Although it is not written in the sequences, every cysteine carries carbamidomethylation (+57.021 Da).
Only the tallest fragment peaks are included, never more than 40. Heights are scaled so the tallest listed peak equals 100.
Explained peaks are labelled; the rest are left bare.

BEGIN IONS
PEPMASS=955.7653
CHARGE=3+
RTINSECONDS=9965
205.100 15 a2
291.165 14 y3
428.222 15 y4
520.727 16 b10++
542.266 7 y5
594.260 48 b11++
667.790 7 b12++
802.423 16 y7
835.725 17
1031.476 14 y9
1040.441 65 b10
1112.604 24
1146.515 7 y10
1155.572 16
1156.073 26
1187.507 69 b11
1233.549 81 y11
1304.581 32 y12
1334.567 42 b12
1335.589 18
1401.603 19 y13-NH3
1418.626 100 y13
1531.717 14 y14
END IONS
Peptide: TMEPHSASAQFFINASDNDFLNHSGK 85% / something unlisted 15%
Chemical formula: C124H181N35O42S; Share of listed intensity explained: 85%; Bonds covered: 12 of 25; Protein: Peptidyl-prolyl cis-trans isomerase (ppiB, Q88IU6); Protein positions: 90-115; Protein's organism: Pseudomonas putida; Measured neutral mass: 2864.274 Da

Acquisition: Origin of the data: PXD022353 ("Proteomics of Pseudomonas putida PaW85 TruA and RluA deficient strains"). Taxonomy: Pseudomonas putida KT2440. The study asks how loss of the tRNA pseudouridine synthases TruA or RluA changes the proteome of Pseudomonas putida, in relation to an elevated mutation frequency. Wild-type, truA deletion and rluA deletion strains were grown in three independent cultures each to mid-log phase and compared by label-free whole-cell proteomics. Proteolysis was carried out with trypsin. Data were collected on LTQ Orbitrap XL.